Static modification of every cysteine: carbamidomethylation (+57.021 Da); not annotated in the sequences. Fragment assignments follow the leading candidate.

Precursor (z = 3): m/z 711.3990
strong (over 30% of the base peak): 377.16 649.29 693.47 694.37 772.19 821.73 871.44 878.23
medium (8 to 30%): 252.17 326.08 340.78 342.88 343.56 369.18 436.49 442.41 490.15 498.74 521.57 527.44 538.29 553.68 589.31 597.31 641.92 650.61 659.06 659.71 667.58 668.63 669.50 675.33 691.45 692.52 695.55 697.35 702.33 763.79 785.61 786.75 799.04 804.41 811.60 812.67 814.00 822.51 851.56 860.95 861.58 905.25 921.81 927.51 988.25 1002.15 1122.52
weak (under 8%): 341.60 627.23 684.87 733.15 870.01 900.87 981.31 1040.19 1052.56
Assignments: 377.16: y3 +SDR, 589.31: y5 +VL, 702.33: y6 +L, 804.41: b8, 538.29: b11²⁺ +IAS, 659.71: b14²⁺ +GAN, 772.19: b16²⁺ +IL, 878.23: b18²⁺ +VL, 490.15: y4 or b5, 821.73: y16²⁺ or b17²⁺
Candidate sequences:
- LFSAADKAIASGANILVLSDR (prob. 0.99)
Molecular formula: C94H158N26O30
Calculated mass: 2131.1637 Da
Error: +5.4 ppm
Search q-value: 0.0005
Neutral mass: 2131.175 Da

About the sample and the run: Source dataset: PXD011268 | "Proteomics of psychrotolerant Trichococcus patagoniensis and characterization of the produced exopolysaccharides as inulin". Sample origin: Trichococcus patagoniensis. Cells lysed by French press; 40 µg protein run briefly on SDS gel, Coomassie stained, reduced and carbamidomethylated, cut into 4 slices, in-gel trypsin digestion; nanoLC–LTQ-Orbitrap XL MS/MS. The sample: strain: DSM 18806T; material: cells; treatment: growth at 30 °C; extract: French press lysate, in-gel tryptic digest; fraction: gel slice a. For digestion, trypsin was used. Dissociation method: CID. Low-resolution MS/MS; allow 0.5 m/z on fragment masses.